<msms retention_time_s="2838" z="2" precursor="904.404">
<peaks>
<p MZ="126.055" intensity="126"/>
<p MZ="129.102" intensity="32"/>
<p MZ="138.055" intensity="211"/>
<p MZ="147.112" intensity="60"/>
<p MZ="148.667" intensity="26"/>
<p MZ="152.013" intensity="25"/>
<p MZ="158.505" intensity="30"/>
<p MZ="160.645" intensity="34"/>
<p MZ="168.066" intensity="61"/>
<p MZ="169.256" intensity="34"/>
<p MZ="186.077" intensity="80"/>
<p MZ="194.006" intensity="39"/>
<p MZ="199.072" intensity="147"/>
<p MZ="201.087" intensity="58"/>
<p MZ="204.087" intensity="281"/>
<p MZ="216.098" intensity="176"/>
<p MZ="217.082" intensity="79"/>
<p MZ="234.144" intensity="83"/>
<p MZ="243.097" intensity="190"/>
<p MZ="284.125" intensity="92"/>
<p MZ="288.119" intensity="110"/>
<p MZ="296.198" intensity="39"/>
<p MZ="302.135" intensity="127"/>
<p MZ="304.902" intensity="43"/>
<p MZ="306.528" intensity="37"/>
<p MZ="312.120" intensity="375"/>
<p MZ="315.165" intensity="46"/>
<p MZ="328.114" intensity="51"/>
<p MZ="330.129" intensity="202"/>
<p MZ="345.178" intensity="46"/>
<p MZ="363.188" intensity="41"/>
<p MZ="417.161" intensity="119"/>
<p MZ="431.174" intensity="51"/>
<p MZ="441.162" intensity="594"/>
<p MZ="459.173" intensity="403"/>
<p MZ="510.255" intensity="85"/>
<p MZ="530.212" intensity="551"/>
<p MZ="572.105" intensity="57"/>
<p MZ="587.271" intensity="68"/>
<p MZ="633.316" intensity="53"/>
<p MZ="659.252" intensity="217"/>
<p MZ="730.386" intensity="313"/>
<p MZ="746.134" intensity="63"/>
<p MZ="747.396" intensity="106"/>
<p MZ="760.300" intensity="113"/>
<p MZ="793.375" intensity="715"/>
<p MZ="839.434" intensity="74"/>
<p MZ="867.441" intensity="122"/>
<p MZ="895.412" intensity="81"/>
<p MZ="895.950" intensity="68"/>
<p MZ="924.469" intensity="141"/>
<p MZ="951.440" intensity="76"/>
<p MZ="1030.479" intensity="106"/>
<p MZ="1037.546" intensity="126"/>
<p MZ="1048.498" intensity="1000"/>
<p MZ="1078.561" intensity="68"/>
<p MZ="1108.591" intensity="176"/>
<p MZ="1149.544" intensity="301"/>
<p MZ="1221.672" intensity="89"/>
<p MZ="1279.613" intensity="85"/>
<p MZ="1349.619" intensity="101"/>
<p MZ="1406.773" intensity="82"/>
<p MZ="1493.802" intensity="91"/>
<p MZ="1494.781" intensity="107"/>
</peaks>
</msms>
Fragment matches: {"y1 +K": 147.112, "y2 +S": 234.144, "y3 +E": 363.188, "y4 +F": 510.255, "y7 +PGE": 793.375, "y9 +GT": 951.440, "y10 +P": 1048.498, "y11 +T": 1149.544, "y13 +AE": 1349.619, "b2 +(+42.01)-AE": 243.097, "b3 +S": 330.129, "b4 +E": 459.173, "b5 +A": 530.212, "b6 +E": 659.252, "b7 +T": 760.300, "y1-H2O": 129.102, "y3-H2O": 345.178, "y10-H2O": 1030.479, "b3-H2O": 312.120, "b4-H2O": 441.162, "a3": 302.135, "a4": 431.174, "internal-ES-H2O": 199.072, "internal-EA": 201.087, "internal-ES": 217.082, "internal-PGE": 284.125, "internal-SEA": 288.119, "internal-ESEA": 417.161}
Interpretation: (+42.01)-AESEAETPGTPGEFESK
ID confidence: 0.99
Next best: none
Mods: acetylation on the N-terminus
Elemental formula: C76H114N18O33
Share of listed intensity explained: 65%
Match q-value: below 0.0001
Protein match: Sulfotransferase 4A1 (Sult4a1, P63046)
Measured neutral mass: 1806.793 Da
Order not shown by the fragments: A1-E2, G9-T10, P11-E13

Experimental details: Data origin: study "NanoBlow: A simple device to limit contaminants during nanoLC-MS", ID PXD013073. The sample material stems from Mus musculus. Recorded for this sample: material: brain tryptic digest; dose: 100 ng peptide injected. enzyme=trypsin. Instrument = Q Exactive; fragmentation = HCD.